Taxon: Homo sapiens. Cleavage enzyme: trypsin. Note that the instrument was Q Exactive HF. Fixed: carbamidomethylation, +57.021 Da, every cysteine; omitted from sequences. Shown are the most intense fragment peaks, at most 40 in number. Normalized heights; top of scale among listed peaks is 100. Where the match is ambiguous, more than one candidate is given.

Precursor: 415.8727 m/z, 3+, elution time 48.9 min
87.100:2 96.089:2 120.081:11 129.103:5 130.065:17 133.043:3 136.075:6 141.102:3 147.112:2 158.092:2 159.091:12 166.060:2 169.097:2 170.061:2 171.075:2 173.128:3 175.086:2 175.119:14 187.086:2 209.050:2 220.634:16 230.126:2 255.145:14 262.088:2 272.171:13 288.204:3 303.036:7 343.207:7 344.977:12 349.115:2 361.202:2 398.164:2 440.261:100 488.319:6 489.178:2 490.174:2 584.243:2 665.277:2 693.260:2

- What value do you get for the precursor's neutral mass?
  Taking the proton mass 1.00728 off the m/z and then multiplying by 3 gives 1244.596 Da.

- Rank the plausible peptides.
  {"CTSTGWIPAPR": "almost certain, 99%"}

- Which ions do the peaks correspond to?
  133.043 [a1], 141.102 [int. PA-CO], 158.092 [y1-NH3], 159.091 [Imm-W], 169.097 [int. PA], 175.119 [y1], 220.634 [y4++], 255.145 [y2-NH3], 262.088 [b2], 272.171 [y2], 343.207 [y3], 349.115 [b3], 440.261 [y4], 489.178 [b5-H2O], 693.260 [b6]